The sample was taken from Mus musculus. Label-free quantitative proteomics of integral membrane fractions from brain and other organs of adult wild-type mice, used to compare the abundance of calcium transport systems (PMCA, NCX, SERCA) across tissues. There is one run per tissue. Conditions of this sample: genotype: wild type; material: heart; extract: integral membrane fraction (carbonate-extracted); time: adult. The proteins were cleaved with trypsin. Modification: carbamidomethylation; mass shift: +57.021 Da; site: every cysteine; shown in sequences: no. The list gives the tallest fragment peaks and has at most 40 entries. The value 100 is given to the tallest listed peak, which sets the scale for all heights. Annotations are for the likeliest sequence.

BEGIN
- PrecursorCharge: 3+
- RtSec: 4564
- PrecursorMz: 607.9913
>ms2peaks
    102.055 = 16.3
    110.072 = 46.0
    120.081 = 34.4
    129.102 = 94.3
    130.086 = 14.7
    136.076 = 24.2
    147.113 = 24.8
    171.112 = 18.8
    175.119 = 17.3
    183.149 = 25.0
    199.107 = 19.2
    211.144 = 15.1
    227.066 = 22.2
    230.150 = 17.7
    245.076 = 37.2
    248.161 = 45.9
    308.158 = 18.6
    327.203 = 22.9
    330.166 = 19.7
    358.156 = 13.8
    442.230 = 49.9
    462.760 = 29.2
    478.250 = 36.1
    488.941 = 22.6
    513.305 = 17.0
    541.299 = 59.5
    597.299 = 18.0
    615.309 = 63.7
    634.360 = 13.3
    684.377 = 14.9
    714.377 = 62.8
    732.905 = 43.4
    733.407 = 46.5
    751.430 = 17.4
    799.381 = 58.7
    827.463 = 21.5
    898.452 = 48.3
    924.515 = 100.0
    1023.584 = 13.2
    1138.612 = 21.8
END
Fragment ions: y1 (147.113), y2 (248.161), y4 (478.250), y5 (615.309), y5++ (308.158), y6 (714.377), y7 (827.463), y8 (924.515), y8++ (462.760), y9 (1023.584), y10 (1138.612), y12++ (684.377), y13++ (732.905), y13+++ (488.941), b2 (245.076), b3 (358.156), b7 (799.381), b8 (898.452), y1-H2O (129.102), y1-NH3 (130.086), y2-H2O (230.150), y5-H2O (597.299), b2-H2O (227.066), a3 (330.166), int PT-CO (171.112), int IP-CO (183.149), int PT (199.107), int IP (211.144), int PTK (327.203), int PTKD (442.230), int PTKDV (541.299), E immonium (102.055), H immonium (110.072), y13++ isotope (733.407)
Peptide: (+27.99)-SEIPTKDVPIVHTETK, leaning, 70%; S(+27.99)EIPTKDVPIVHTETK, doubtful, 20%
Positional isomers that this scan does not fully resolve.
Protein match: Protein 4.1 (Epb41, P48193)
Position in protein: 742-757
Observed mass: 1820.952 Da